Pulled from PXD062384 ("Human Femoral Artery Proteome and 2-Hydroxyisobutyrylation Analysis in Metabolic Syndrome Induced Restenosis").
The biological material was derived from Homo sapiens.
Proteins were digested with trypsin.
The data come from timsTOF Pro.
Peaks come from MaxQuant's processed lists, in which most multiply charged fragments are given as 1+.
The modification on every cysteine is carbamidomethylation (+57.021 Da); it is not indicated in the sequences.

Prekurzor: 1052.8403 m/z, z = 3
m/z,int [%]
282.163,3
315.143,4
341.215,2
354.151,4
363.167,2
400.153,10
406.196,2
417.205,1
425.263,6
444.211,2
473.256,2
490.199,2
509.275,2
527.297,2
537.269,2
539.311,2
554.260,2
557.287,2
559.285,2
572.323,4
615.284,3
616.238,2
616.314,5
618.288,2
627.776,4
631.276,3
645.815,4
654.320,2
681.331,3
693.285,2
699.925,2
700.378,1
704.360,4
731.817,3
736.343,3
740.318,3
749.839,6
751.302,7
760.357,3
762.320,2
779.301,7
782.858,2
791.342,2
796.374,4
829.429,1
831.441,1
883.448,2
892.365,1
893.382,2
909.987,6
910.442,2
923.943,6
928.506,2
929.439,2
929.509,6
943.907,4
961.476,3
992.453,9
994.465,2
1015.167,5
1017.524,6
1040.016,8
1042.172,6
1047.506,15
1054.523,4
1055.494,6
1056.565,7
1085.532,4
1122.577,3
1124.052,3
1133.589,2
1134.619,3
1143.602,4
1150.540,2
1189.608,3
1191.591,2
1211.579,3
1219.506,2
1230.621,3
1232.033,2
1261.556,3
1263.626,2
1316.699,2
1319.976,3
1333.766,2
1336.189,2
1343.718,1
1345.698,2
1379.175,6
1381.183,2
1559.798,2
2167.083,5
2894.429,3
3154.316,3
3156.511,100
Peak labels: 425.263 y3, 572.323 y4, 700.378 y5, 829.429 y6, 928.506 y7, 1056.565 y8, 1143.602 y9, 1230.621 y10, 1343.718 y11, 1040.016 y18++, 1189.608 y21++, 1379.175 y24++, 2894.429 y25, 616.238 b5, 779.301 b6, 1124.052 y20-H2O++, 740.318 b13-H2O++, 791.342 b14-NH3++, 751.302 a6, 3156.511 precursor
Potential peptides:
1. DFHSEYIVSASNFTSQLSSQVEQFLHR | 99%
Modifications: none
Molecular formula: C140H206N38O46
Theoretical neutral mass: 3155.4948 Da
Error: +1.3 ppm
Explained intensity: 42%
Bond coverage: 14 of 26
Source protein: Apolipoprotein B-100 (APOB, P04114)
Location: 4420-4446
Residues the ladder does not order: D1-F2, S4-E5, I7-S9, A10-Q16, L25-R27